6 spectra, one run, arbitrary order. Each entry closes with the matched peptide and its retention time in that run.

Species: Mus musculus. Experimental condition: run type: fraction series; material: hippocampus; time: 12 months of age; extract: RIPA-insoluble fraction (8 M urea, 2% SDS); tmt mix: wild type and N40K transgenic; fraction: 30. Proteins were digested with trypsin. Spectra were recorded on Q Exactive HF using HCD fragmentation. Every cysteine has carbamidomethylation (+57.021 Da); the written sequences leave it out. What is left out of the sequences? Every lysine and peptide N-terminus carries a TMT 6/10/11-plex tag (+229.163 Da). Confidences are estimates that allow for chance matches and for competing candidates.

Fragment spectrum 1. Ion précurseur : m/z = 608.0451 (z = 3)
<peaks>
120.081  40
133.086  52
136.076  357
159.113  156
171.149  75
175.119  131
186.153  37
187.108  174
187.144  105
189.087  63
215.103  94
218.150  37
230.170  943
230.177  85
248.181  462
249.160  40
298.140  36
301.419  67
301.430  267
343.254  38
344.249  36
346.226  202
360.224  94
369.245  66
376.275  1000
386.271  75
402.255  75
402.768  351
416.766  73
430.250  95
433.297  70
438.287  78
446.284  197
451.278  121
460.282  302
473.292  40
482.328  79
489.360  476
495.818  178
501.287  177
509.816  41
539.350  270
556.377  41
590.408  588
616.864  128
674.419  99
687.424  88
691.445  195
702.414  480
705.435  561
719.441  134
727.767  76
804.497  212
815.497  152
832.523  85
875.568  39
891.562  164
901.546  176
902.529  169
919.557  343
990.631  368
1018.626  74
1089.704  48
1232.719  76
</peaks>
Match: RLGYISVVDTLK
Est. probability: 99%
Peaks accounted for:
<peaks>
120.081  40 (n/a)
133.086  52 (n/a)
136.076  357 (imm. Y)
159.113  156 (internal SV-CO)
171.149  75 (n/a)
175.119  131 (n/a)
186.153  37 (n/a)
187.108  174 (internal SV)
187.144  105 (n/a)
189.087  63 (n/a)
215.103  94 (internal VD)
218.150  37 (n/a)
230.170  943 (intact tag)
230.177  85 (n/a)
248.181  462 (n/a)
249.160  40 (n/a)
298.140  36 (n/a)
301.419  67 (n/a)
301.430  267 (n/a)
343.254  38 (n/a)
344.249  36 (n/a)
346.226  202 (n/a)
360.224  94 (b4(2+))
369.245  66 (n/a)
376.275  1000 (y1)
386.271  75 (b1)
402.255  75 (n/a)
402.768  351 (n/a)
416.766  73 (b5(2+))
430.250  95 (n/a)
433.297  70 (n/a)
438.287  78 (n/a)
446.284  197 (n/a)
451.278  121 (b6-H2O(2+))
460.282  302 (b6(2+))
473.292  40 (n/a)
482.328  79 (b2-NH3)
489.360  476 (y2)
495.818  178 (n/a)
501.287  177 (n/a)
509.816  41 (b7(2+))
539.350  270 (b3-NH3)
556.377  41 (b3)
590.408  588 (y3)
616.864  128 (b9(2+))
674.419  99 (n/a)
687.424  88 (y4-H2O)
691.445  195 (a4)
702.414  480 (b4-NH3)
705.435  561 (y4)
719.441  134 (b4)
727.767  76 (n/a)
804.497  212 (y5)
815.497  152 (b5-NH3)
832.523  85 (b5)
875.568  39 (n/a)
891.562  164 (a6)
901.546  176 (b6-H2O)
902.529  169 (b6-NH3)
919.557  343 (b6)
990.631  368 (a7)
1018.626  74 (b7)
1089.704  48 (n/a)
1232.719  76 (b9)
</peaks>
tR = 83.9 min

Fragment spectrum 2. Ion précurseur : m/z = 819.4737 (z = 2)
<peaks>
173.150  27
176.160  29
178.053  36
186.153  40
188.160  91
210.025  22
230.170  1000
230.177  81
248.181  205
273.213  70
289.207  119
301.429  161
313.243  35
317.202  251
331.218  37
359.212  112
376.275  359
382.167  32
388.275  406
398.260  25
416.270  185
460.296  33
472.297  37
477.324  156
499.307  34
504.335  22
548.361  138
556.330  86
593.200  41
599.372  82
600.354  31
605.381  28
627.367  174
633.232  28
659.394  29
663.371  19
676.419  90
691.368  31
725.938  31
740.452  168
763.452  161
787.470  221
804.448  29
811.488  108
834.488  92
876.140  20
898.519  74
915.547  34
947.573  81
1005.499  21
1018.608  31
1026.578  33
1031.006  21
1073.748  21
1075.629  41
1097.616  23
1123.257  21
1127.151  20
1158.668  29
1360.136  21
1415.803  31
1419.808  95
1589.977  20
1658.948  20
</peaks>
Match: SVM[Oxidation]GALASQATK
Est. probability: 99%
Peaks accounted for:
<peaks>
173.150  27 (n/a)
176.160  29 (n/a)
178.053  36 (n/a)
186.153  40 (n/a)
188.160  91 (n/a)
210.025  22 (n/a)
230.170  1000 (intact tag)
230.177  81 (n/a)
248.181  205 (n/a)
273.213  70 (n/a)
289.207  119 (a1)
301.429  161 (n/a)
313.243  35 (n/a)
317.202  251 (b1)
331.218  37 (n/a)
359.212  112 (n/a)
376.275  359 (y1)
382.167  32 (n/a)
388.275  406 (a2)
398.260  25 (b2-H2O)
416.270  185 (b2)
460.296  33 (y2-NH3)
472.297  37 (n/a)
477.324  156 (y2)
499.307  34 (b3-CH4SO)
504.335  22 (n/a)
548.361  138 (y3)
556.330  86 (b4-CH4SO)
593.200  41 (n/a)
599.372  82 (n/a)
600.354  31 (n/a)
605.381  28 (n/a)
627.367  174 (b5-CH4SO)
633.232  28 (n/a)
659.394  29 (y4-NH3)
663.371  19 (a5)
676.419  90 (y4)
691.368  31 (b5)
725.938  31 (n/a)
740.452  168 (b6-CH4SO)
763.452  161 (y5)
787.470  221 (parent-CH4SO(2+))
804.448  29 (b6)
811.488  108 (b7-CH4SO)
834.488  92 (y6)
876.140  20 (n/a)
898.519  74 (b8-CH4SO)
915.547  34 (n/a)
947.573  81 (y7)
1005.499  21 (n/a)
1018.608  31 (y8)
1026.578  33 (b9-CH4SO)
1031.006  21 (n/a)
1073.748  21 (n/a)
1075.629  41 (y9)
1097.616  23 (b10-CH4SO)
1123.257  21 (n/a)
1127.151  20 (n/a)
1158.668  29 (y10-CH4SO)
1360.136  21 (n/a)
1415.803  31 (n/a)
1419.808  95 (n/a)
1589.977  20 (n/a)
1658.948  20 (n/a)
</peaks>
tR = 38.2 min

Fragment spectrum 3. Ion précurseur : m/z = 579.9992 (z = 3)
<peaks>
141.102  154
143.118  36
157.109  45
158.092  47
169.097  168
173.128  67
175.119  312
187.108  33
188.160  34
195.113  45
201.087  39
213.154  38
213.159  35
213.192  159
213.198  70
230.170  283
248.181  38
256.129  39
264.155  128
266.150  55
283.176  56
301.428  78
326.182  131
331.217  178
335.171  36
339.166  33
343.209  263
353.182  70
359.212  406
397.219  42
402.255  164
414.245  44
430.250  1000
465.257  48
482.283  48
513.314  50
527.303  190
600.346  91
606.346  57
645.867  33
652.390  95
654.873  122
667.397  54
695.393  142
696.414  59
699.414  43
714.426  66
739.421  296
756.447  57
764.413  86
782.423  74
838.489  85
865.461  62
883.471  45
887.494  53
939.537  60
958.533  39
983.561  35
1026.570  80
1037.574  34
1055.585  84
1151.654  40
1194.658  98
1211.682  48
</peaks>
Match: EAPPASTVSGIRPAR
Est. probability: 99%
Peaks accounted for:
<peaks>
141.102  154 (internal AP-CO)
143.118  36 (n/a)
157.109  45 (y1-H2O)
158.092  47 (y1-NH3)
169.097  168 (internal AP)
173.128  67 (n/a)
175.119  312 (y1)
187.108  33 (internal VS)
188.160  34 (n/a)
195.113  45 (internal PP)
201.087  39 (n/a)
213.154  38 (n/a)
213.159  35 (n/a)
213.192  159 (n/a)
213.198  70 (n/a)
230.170  283 (intact tag)
248.181  38 (n/a)
256.129  39 (internal PAS)
264.155  128 (n/a)
266.150  55 (internal APP)
283.176  56 (n/a)
301.428  78 (n/a)
326.182  131 (y3-NH3)
331.217  178 (a1)
335.171  36 (n/a)
339.166  33 (n/a)
343.209  263 (y3)
353.182  70 (internal PPAS)
359.212  406 (b1)
397.219  42 (n/a)
402.255  164 (a2)
414.245  44 (internal SGIR)
430.250  1000 (b2)
465.257  48 (n/a)
482.283  48 (y4-NH3)
513.314  50 (n/a)
527.303  190 (b3)
600.346  91 (n/a)
606.346  57 (y12(2+))
645.867  33 (y13-H2O(2+))
652.390  95 (y6-NH3)
654.873  122 (y13(2+))
667.397  54 (a5)
695.393  142 (b5)
696.414  59 (n/a)
699.414  43 (n/a)
714.426  66 (n/a)
739.421  296 (y7-NH3)
756.447  57 (y7)
764.413  86 (b6-H2O)
782.423  74 (b6)
838.489  85 (y8-NH3)
865.461  62 (b7-H2O)
883.471  45 (b7)
887.494  53 (n/a)
939.537  60 (y9-NH3)
958.533  39 (n/a)
983.561  35 (n/a)
1026.570  80 (y10-NH3)
1037.574  34 (n/a)
1055.585  84 (n/a)
1151.654  40 (n/a)
1194.658  98 (y12-NH3)
1211.682  48 (y12)
</peaks>
tR = 30.5 min

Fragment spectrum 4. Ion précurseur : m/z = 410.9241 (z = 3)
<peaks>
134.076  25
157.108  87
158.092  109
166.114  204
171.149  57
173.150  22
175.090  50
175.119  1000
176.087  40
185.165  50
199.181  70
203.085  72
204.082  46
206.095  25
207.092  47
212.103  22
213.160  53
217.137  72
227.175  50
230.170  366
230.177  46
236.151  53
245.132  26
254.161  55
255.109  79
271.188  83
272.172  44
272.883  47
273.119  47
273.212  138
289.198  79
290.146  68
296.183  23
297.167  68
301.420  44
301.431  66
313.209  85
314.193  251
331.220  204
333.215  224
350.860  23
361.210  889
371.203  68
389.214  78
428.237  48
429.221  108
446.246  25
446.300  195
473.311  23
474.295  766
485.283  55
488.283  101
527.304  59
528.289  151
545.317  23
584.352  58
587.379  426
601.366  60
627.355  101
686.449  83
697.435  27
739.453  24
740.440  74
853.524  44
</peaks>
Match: MILVVDRR
Est. probability: 99%
Peaks accounted for:
<peaks>
134.076  25 (n/a)
157.108  87 (y1-H2O)
158.092  109 (y1-NH3)
166.114  204 (y2(2+))
171.149  57 (n/a)
173.150  22 (n/a)
175.090  50 (n/a)
175.119  1000 (y1)
176.087  40 (n/a)
185.165  50 (internal LV-CO)
199.181  70 (internal IL-CO)
203.085  72 (n/a)
204.082  46 (n/a)
206.095  25 (n/a)
207.092  47 (n/a)
212.103  22 (n/a)
213.160  53 (internal LV)
217.137  72 (n/a)
227.175  50 (internal IL)
230.170  366 (intact tag)
230.177  46 (n/a)
236.151  53 (n/a)
245.132  26 (n/a)
254.161  55 (n/a)
255.109  79 (n/a)
271.188  83 (n/a)
272.172  44 (n/a)
272.883  47 (n/a)
273.119  47 (n/a)
273.212  138 (n/a)
289.198  79 (n/a)
290.146  68 (n/a)
296.183  23 (n/a)
297.167  68 (n/a)
301.420  44 (n/a)
301.431  66 (n/a)
313.209  85 (y2-H2O)
314.193  251 (y2-NH3)
331.220  204 (y2)
333.215  224 (a1)
350.860  23 (n/a)
361.210  889 (b1)
371.203  68 (internal VDR)
389.214  78 (n/a)
428.237  48 (y3-H2O)
429.221  108 (y3-NH3)
446.246  25 (y3)
446.300  195 (a2)
473.311  23 (n/a)
474.295  766 (b2)
485.283  55 (n/a)
488.283  101 (n/a)
527.304  59 (y4-H2O)
528.289  151 (y4-NH3)
545.317  23 (y4)
584.352  58 (n/a)
587.379  426 (b3)
601.366  60 (n/a)
627.355  101 (y5-NH3)
686.449  83 (b4)
697.435  27 (n/a)
739.453  24 (y6-H2O)
740.440  74 (y6-NH3)
853.524  44 (y7-NH3)
</peaks>
tR = 45.6 min

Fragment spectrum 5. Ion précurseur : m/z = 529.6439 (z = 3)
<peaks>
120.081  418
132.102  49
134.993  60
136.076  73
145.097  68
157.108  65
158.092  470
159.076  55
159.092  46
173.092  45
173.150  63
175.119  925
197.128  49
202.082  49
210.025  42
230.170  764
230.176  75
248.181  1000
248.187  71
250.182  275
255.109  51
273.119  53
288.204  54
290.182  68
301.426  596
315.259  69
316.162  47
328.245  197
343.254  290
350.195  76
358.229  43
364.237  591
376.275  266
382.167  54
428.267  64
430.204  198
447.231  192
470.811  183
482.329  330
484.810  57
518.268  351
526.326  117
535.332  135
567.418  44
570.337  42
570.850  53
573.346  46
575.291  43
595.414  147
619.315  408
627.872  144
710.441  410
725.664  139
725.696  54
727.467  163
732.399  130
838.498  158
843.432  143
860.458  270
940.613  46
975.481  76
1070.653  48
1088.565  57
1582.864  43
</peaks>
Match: LRLDQLTANSAR
Est. probability: 99%
Peaks accounted for:
<peaks>
120.081  418 (n/a)
132.102  49 (n/a)
134.993  60 (n/a)
136.076  73 (n/a)
145.097  68 (internal TA-CO)
157.108  65 (y1-H2O)
158.092  470 (y1-NH3)
159.076  55 (internal SA)
159.092  46 (n/a)
173.092  45 (internal TA)
173.150  63 (n/a)
175.119  925 (y1)
197.128  49 (n/a)
202.082  49 (internal NS)
210.025  42 (n/a)
230.170  764 (intact tag)
230.176  75 (n/a)
248.181  1000 (n/a)
248.187  71 (n/a)
250.182  275 (b2(2+))
255.109  51 (internal ANS-H2O)
273.119  53 (internal ANS)
288.204  54 (n/a)
290.182  68 (n/a)
301.426  596 (n/a)
315.259  69 (a1)
316.162  47 (y3-NH3)
328.245  197 (n/a)
343.254  290 (b1)
350.195  76 (n/a)
358.229  43 (n/a)
364.237  591 (b4(2+))
376.275  266 (n/a)
382.167  54 (n/a)
428.267  64 (b5(2+))
430.204  198 (y4-NH3)
447.231  192 (y4)
470.811  183 (n/a)
482.329  330 (b2-NH3)
484.810  57 (b6(2+))
518.268  351 (y5)
526.326  117 (b7-H2O(2+))
535.332  135 (b7(2+))
567.418  44 (n/a)
570.337  42 (n/a)
570.850  53 (b8(2+))
573.346  46 (n/a)
575.291  43 (n/a)
595.414  147 (b3-NH3)
619.315  408 (y6)
627.872  144 (b9(2+))
710.441  410 (b4-NH3)
725.664  139 (n/a)
725.696  54 (n/a)
727.467  163 (b4)
732.399  130 (y7)
838.498  158 (b5-NH3)
843.432  143 (y8-NH3)
860.458  270 (y8)
940.613  46 (n/a)
975.481  76 (y9)
1070.653  48 (n/a)
1088.565  57 (y10)
1582.864  43 (n/a)
</peaks>
tR = 47.7 min

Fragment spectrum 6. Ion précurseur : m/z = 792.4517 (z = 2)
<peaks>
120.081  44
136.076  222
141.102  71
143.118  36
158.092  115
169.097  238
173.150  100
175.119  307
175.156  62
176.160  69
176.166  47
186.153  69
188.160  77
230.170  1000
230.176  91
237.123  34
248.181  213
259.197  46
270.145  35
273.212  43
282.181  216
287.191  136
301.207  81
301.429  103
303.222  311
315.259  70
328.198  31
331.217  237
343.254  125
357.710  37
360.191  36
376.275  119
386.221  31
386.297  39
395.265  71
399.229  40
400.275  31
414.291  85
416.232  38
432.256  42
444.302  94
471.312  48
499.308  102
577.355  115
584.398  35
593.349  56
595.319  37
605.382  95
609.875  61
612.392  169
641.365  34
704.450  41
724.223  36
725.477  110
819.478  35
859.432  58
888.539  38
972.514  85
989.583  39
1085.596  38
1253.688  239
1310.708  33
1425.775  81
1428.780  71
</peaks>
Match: TPAILYTYSGLR
Est. probability: 99%
Peaks accounted for:
<peaks>
120.081  44 (n/a)
136.076  222 (imm. Y)
141.102  71 (n/a)
143.118  36 (n/a)
158.092  115 (y1-NH3)
169.097  238 (n/a)
173.150  100 (n/a)
175.119  307 (y1)
175.156  62 (n/a)
176.160  69 (n/a)
176.166  47 (n/a)
186.153  69 (n/a)
188.160  77 (n/a)
230.170  1000 (intact tag)
230.176  91 (n/a)
237.123  34 (n/a)
248.181  213 (n/a)
259.197  46 (n/a)
270.145  35 (n/a)
273.212  43 (n/a)
282.181  216 (internal PAI)
287.191  136 (n/a)
301.207  81 (n/a)
301.429  103 (n/a)
303.222  311 (a1)
315.259  70 (n/a)
328.198  31 (y3-NH3)
331.217  237 (b1)
343.254  125 (n/a)
357.710  37 (n/a)
360.191  36 (n/a)
376.275  119 (n/a)
386.221  31 (n/a)
386.297  39 (n/a)
395.265  71 (internal PAIL)
399.229  40 (n/a)
400.275  31 (a2)
414.291  85 (n/a)
416.232  38 (n/a)
432.256  42 (y4)
444.302  94 (n/a)
471.312  48 (a3)
499.308  102 (b3)
577.355  115 (n/a)
584.398  35 (a4)
593.349  56 (n/a)
595.319  37 (y5)
605.382  95 (n/a)
609.875  61 (n/a)
612.392  169 (b4)
641.365  34 (n/a)
704.450  41 (n/a)
724.223  36 (n/a)
725.477  110 (b5)
819.478  35 (n/a)
859.432  58 (y7)
888.539  38 (b6)
972.514  85 (y8)
989.583  39 (b7)
1085.596  38 (y9)
1253.688  239 (y11)
1310.708  33 (n/a)
1425.775  81 (n/a)
1428.780  71 (n/a)
</peaks>
tR = 82.7 min